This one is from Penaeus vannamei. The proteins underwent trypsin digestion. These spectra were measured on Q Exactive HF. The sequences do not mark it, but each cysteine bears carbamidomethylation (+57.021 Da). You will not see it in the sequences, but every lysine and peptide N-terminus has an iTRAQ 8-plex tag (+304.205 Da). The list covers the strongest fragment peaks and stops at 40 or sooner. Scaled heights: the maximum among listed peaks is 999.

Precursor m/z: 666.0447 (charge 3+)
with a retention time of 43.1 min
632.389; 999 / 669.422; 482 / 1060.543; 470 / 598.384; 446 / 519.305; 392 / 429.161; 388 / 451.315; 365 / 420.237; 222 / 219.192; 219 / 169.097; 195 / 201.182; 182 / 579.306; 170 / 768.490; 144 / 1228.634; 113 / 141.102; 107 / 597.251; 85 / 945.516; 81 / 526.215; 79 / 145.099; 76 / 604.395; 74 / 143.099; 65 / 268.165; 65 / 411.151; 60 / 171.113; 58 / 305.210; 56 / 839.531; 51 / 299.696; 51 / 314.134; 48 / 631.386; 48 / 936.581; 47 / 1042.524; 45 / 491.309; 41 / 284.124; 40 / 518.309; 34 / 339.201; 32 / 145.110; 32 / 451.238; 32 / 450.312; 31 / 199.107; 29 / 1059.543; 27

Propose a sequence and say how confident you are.
1. DVIPTDDPAVAFK, probability 0.99

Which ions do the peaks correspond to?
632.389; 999 b3 / 669.422; 482 y3 / 1060.543; 470 b7 / 598.384; 446 y2 / 519.305; 392 b2 / 429.161; 388 internal PTDD / 451.315; 365 y1 / 420.237; 222 b1 / 219.192; 219 ? / 169.097; 195 internal PA / 201.182; 182 ? / 579.306; 170 ? / 768.490; 144 y4 / 1228.634; 113 b9 / 141.102; 107 internal PA-CO / 597.251; 85 internal PTDDPA / 945.516; 81 b6 / 526.215; 79 internal PTDDP / 145.099; 76 ? / 604.395; 74 a3 / 143.099; 65 ? / 268.165; 65 internal PAV / 411.151; 60 ? / 171.113; 58 internal AV / 305.210; 56 cleaved tag / 839.531; 51 y5 / 299.696; 51 y2^2 / 314.134; 48 internal PTD / 631.386; 48 ? / 936.581; 47 y6 / 1042.524; 45 b7-H2O / 491.309; 41 a2 / 284.124; 40 internal DPA / 518.309; 34 ? / 339.201; 32 internal PAVA / 145.110; 32 ? / 451.238; 32 ? / 450.312; 31 ? / 199.107; 29 internal PT / 1059.543; 27 ?